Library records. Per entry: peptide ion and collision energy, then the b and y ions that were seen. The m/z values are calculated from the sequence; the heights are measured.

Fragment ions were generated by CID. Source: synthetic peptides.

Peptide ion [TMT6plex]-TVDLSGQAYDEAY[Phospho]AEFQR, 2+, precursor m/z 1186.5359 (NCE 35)
430.286, 140 = b2
450.246, 120 = y3
545.313, 999 = b3
579.289, 90 = y4
604.735, 20 = y9^2
650.326, 300 = y5
658.397, 230 = b4
721.785, 20 = y11^2
745.429, 190 = b5
785.814, 60 = y12^2
802.451, 150 = b6
814.325, 50 = y13^2
857.841, 60 = y14^2
893.355, 170 = y6
914.383, 100 = y15^2
930.509, 350 = b7
964.392, 340 = y7
971.896, 40 = y16^2
1001.547, 380 = b8
1021.431, 70 = y17^2
1093.435, 290 = y8
1164.610, 839 = b9
1208.462, 270 = y9
1279.637, 929 = b10
1371.525, 330 = y10
1408.679, 260 = b11
1442.562, 300 = y11
1479.716, 160 = b12
1570.621, 20 = y12
1627.642, 210 = y13
1714.674, 220 = y14
1722.746, 110 = b13
1793.783, 70 = b14
1827.759, 569 = y15
1922.826, 70 = b15
1942.786, 100 = y16

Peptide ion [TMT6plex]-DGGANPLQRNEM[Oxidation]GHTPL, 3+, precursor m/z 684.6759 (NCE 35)
229.155, 197 = y2
330.202, 53 = y3
345.197, 66 = b1
530.277, 13 = b4
569.812, 66 = b9^2
599.785, 237 = y10^2
626.833, 158 = b10^2
644.320, 131 = b5
656.327, 26 = y11^2
671.318, 26 = y6
691.355, 171 = b11^2
741.373, 26 = b6
761.875, 39 = y13^2
764.872, 79 = b12^2
793.383, 145 = b13^2
854.457, 39 = b7
861.913, 460 = b14^2
912.436, 999 = b15^2
914.404, 26 = y8

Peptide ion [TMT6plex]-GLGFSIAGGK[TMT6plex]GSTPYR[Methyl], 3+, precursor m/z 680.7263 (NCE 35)
225.129, 20 = y3^2
287.192, 110 = b1
400.276, 230 = b2
449.251, 200 = y3
457.297, 150 = b3
526.309, 130 = y7^2
550.298, 100 = y4
554.819, 170 = y8^2
583.330, 529 = y9^2
604.366, 220 = b4
618.849, 320 = y10^2
637.330, 110 = y5
673.913, 380 = b10^2
675.391, 60 = y11^2
691.398, 390 = b5
694.352, 220 = y6
702.424, 190 = b11^2
718.907, 230 = y12^2
745.940, 220 = b12^2
792.441, 240 = y13^2
796.464, 999 = b13^2
804.482, 300 = b6
820.952, 759 = y14^2
844.990, 30 = b14^2
875.519, 420 = b7
877.494, 370 = y15^2
926.522, 819 = b15^2
932.540, 270 = b8
989.562, 60 = b9
1051.610, 10 = y7
1108.631, 30 = y8
1165.653, 130 = y9
1236.690, 70 = y10
1349.774, 10 = y11
1436.806, 20 = y12

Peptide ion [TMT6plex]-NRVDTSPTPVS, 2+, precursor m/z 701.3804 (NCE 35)
302.171, 170 = y3
344.213, 10 = b1
403.219, 20 = y4
408.232, 20 = b5^2
500.314, 130 = b2
529.777, 20 = y10^2
550.799, 260 = b8^2
587.304, 40 = y6
599.383, 170 = b3
648.859, 999 = b10^2
688.351, 60 = y7
714.410, 290 = b4
815.457, 30 = b5
902.489, 100 = b6
1058.548, 20 = y10
1100.590, 270 = b8

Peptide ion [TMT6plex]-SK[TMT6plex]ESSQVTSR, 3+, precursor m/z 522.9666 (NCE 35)
175.119, 158 = y1
231.637, 18 = y4^2
262.151, 35 = y2
317.202, 35 = b1
337.734, 70 = b2^2
363.199, 53 = y3
402.255, 561 = b3^2
445.771, 158 = b4^2
447.220, 35 = y8^2
462.267, 88 = y4
489.287, 245 = b5^2
553.316, 999 = b6^2
590.326, 88 = y5
602.851, 824 = b7^2
625.849, 158 = y9^2
653.374, 508 = b8^2
674.460, 70 = b2
677.358, 123 = y6
696.890, 491 = b9^2
764.390, 228 = y7
890.535, 18 = b4
893.432, 35 = y8

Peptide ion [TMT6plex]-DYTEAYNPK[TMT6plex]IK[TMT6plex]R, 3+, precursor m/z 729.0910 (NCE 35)
345.197, 405 = b1
508.260, 108 = b2
532.377, 54 = y2
550.389, 432 = y5^2
607.411, 216 = y6^2
609.308, 189 = b3
645.461, 81 = y3
688.943, 405 = y7^2
738.351, 243 = b4
770.906, 162 = b9^2
788.982, 189 = y9^2
809.388, 243 = b5
827.448, 81 = b10^2
839.506, 405 = y10^2
921.038, 999 = y11^2
972.451, 135 = b6
1006.077, 702 = b11^2
1086.494, 243 = b7
1099.772, 81 = y5
1213.814, 27 = y6

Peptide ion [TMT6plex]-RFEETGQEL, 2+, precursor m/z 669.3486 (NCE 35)
386.271, 20 = b1
396.216, 40 = b4^2
446.740, 30 = b5^2
475.251, 40 = b6^2
533.340, 20 = b2
539.280, 310 = b7^2
547.272, 20 = y5
603.801, 999 = b8^2
662.382, 50 = b3
791.425, 70 = b4
892.473, 10 = b5
949.494, 30 = b6
1077.553, 60 = b7
1206.595, 10 = b8

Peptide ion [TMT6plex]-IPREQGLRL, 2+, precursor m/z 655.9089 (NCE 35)
343.254, 353 = b1
484.785, 235 = y8^2
586.367, 353 = y5
590.362, 999 = b8^2
596.408, 118 = b3
715.410, 118 = y6
725.451, 353 = b4
968.564, 176 = y8
1023.615, 118 = b7

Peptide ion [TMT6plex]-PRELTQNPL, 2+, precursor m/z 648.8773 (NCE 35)
229.155, 290 = y2
327.223, 20 = b1
343.198, 70 = y3
413.753, 20 = b5^2
471.256, 20 = y4
477.782, 190 = b6^2
483.324, 80 = b2
485.769, 20 = y8^2
534.804, 999 = b7^2
572.304, 40 = y5
583.330, 629 = b8^2
612.367, 180 = b3
685.388, 20 = y6
725.451, 90 = b4
814.430, 10 = y7
826.498, 60 = b5
954.557, 270 = b6
970.532, 10 = y8
1068.600, 769 = b7

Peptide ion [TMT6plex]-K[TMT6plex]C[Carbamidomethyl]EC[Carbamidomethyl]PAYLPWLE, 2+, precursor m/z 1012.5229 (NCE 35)
447.224, 10 = y3
544.277, 250 = y4
587.428, 20 = b1
602.815, 230 = b6^2
657.361, 70 = y5
684.346, 579 = b7^2
740.888, 999 = b8^2
789.415, 90 = b9^2
876.501, 50 = b3
882.454, 480 = b10^2
938.996, 180 = b11^2
988.514, 10 = y8
1036.532, 60 = b4
1148.544, 10 = y9
1204.622, 90 = b6
1367.685, 240 = b7
1480.769, 679 = b8

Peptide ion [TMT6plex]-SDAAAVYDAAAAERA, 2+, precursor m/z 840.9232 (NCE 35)
246.156, 10 = y2
317.202, 40 = b1
375.199, 10 = y3
432.229, 390 = b2
446.236, 20 = y4
503.266, 130 = b3
517.273, 30 = y5
518.757, 10 = y10^2
574.303, 240 = b4
588.310, 110 = y6
589.794, 20 = y12^2
645.341, 370 = b5
659.347, 999 = y7
744.409, 360 = b6
774.374, 100 = y8
796.399, 200 = b14^2
907.472, 100 = b7
937.437, 210 = y9
1022.499, 769 = b8
1036.506, 170 = y10
1093.536, 70 = b9
1107.543, 180 = y11
1164.573, 70 = b10
1178.580, 140 = y12
1235.611, 60 = b11
1249.617, 390 = y13
1306.648, 30 = b12
1364.644, 50 = y14
1435.690, 40 = b13

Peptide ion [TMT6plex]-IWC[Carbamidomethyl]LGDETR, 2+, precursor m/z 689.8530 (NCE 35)
276.167, 500 = y2
343.254, 270 = b1
405.209, 500 = y3
518.729, 10 = y8^2
520.236, 20 = y4
529.334, 140 = b2
577.258, 110 = y5
802.448, 180 = b4
850.372, 150 = y7
859.470, 110 = b5
974.497, 999 = b6
1036.452, 569 = y8
1103.539, 669 = b7
1204.587, 100 = b8

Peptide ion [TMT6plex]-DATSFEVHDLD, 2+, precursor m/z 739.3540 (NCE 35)
345.197, 10 = b1
481.217, 30 = y8^2
499.215, 100 = y4
517.282, 10 = b3
558.780, 150 = b8^2
598.283, 50 = y5
604.314, 20 = b4
616.293, 999 = b9^2
672.835, 340 = b10^2
727.326, 10 = y6
751.382, 30 = b5
880.425, 260 = b6
961.426, 20 = y8
979.493, 400 = b7
1116.552, 10 = b8

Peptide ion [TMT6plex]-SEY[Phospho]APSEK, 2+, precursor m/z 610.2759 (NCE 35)
230.624, 100 = y4^2
276.155, 170 = y2
317.202, 50 = b1
363.187, 80 = y3
387.657, 20 = y6^2
446.245, 190 = b2
452.178, 20 = y7^2
460.240, 430 = y4
531.277, 110 = y5
689.274, 230 = b3
760.312, 999 = b4
774.307, 120 = y6
857.364, 120 = b5
903.350, 40 = y7
944.396, 200 = b6
1073.439, 629 = b7